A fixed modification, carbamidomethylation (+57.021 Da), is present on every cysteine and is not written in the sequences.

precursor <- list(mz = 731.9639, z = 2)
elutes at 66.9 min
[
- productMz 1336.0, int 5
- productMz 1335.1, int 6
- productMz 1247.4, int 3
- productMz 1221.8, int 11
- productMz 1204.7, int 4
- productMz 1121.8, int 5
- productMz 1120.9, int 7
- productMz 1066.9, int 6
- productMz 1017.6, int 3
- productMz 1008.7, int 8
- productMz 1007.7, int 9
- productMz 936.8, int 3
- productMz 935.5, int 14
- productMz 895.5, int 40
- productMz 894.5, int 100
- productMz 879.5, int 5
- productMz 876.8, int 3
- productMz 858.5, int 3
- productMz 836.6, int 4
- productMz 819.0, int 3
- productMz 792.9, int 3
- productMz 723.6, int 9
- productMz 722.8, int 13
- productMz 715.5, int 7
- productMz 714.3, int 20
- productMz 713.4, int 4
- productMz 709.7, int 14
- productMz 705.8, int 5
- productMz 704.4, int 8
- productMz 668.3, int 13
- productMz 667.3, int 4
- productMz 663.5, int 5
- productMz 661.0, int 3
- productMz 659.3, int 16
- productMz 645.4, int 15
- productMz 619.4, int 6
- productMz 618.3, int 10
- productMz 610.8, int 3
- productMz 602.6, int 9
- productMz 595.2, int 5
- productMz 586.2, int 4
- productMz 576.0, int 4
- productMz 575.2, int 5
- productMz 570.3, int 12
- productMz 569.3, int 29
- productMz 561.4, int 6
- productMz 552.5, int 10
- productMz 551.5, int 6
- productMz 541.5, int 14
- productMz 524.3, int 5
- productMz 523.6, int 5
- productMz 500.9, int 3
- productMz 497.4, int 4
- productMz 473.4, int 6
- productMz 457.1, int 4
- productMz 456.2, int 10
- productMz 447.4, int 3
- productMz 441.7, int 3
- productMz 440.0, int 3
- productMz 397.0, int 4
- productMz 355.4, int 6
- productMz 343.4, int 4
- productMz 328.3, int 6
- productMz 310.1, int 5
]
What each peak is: y8 (894.5) | y9 +L (1007.7) | y10 +L (1120.9) | y11 +T (1221.8) | y12++ +L (668.3) | b3 +KLT (343.4) | b4 +L (456.2) | b5 +L (569.3) | b8 +PAV (836.6) | b9 +V (935.5) | y11-NH3 (1204.7) | b5-H2O (551.5) | b5-NH3 (552.5) | a5 (541.5) | b11++ or y11-H2O++ (602.6) | precursor-H2O++ (722.8) | b4 iso1 (457.1) | b5 iso1 (570.3) | y8 iso1 (895.5) | y10 iso1 (1121.8)
Peptide matches:
* KLTLLPAVVMHLK, high, 99%
Bonds covered: 7 of 12; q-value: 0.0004; Protein: Protein IWS1 homolog (IWS1, Q96ST2); Species: Homo sapiens; Precursor neutral mass: 1461.913 Da

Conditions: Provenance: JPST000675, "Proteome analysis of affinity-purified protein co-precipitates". The origin of the sample is Homo sapiens. Affinity purification from nucleosome/chromatin fractions of HEK293T cells expressing tagged constructs; LC-MS/MS on LTQ Orbitrap Elite or Orbitrap Fusion with CID fragmentation. Recorded for this sample: strain: HEK293T; material: nucleosome/chromatin fraction; extract: affinity purification. Protein digestion was performed with trypsin. Expect fragment mass errors of up to 0.5 m/z.